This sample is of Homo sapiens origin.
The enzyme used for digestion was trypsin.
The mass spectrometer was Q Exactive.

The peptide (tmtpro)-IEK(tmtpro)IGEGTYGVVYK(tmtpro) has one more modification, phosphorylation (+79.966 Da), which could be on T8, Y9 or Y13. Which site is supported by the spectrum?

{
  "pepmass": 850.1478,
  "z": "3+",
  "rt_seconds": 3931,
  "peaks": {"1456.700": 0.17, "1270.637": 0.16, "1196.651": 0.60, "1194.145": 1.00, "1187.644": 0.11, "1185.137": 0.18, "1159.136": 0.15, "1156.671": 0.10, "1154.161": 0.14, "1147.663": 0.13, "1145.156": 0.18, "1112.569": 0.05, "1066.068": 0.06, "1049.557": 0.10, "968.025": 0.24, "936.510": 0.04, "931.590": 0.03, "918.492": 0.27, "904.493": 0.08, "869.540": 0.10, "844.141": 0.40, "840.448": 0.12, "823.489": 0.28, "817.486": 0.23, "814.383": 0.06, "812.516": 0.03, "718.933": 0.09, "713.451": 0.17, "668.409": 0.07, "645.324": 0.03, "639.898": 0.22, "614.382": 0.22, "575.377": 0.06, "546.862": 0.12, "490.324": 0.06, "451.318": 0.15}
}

The site that agrees with b8++ at 718.933 and y6 at 1112.569 is Y9 and not T8. y2 at 614.382, b11++ at 918.492 and b12++ at 968.025 will fit Y9 but will not fit Y13. The modification is located at Y9, i.e. (tmtpro)-IEK(tmtpro)IGEGTY(ph)GVVYK(tmtpro).

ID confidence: near certain, 99%
Ion assignments:
- y1, 451.318
- b3++, 490.324
- b4++, 546.862
- b5++, 575.377
- y2, 614.382
- b6++, 639.898
- b7++, 668.409
- y3, 713.451
- b8++, 718.933
- y4, 812.516
- parent-H3PO4+++, 817.486
- b9++, 840.448
- parent-H2O+++, 844.141
- y5, 869.540
- b11++, 918.492
- b12++, 968.025
- b13++, 1049.557
- y13++, 1066.068
- y6, 1112.569
- y8, 1270.637
- y10, 1456.700